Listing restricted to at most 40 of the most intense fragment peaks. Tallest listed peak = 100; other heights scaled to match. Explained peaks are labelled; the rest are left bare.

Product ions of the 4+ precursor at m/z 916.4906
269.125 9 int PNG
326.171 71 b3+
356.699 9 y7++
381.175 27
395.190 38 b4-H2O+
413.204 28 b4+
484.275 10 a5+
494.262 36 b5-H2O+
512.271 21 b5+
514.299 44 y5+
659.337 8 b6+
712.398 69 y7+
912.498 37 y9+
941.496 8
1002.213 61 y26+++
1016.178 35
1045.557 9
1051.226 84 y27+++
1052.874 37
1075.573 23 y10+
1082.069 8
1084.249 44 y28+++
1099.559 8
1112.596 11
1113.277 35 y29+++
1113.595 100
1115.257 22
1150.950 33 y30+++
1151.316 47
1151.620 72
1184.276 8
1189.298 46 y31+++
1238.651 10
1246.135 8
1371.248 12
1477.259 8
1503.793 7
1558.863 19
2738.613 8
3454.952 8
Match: PDLSVFPITQRWPAERPDQIQLYSLPTPNGVK (fairly high, 90%)
Formula: C168H260N44O48; Share of listed intensity explained: 60%; Bond coverage: 10 of 31; From protein: Glutathione S-transferase (CCNA_01376, A0A0H3C976); Residues: 2-33; Measured neutral mass: 3661.933 Da; Stretches of unproven order: P7-L22, S24-L25, P26-T27, P28-K32

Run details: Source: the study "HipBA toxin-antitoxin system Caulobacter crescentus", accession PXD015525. Organism: Caulobacter vibrioides NA1000. Sample conditions: strain: NA1000; material: cells; genotype: wild type; time: exponential phase; medium: PYE; extract: SCX fraction, IMAC phosphopeptide enrichment. The protein sample was treated with trypsin for digestion. Instrument used: Q Exactive. Fragmentation used: HCD.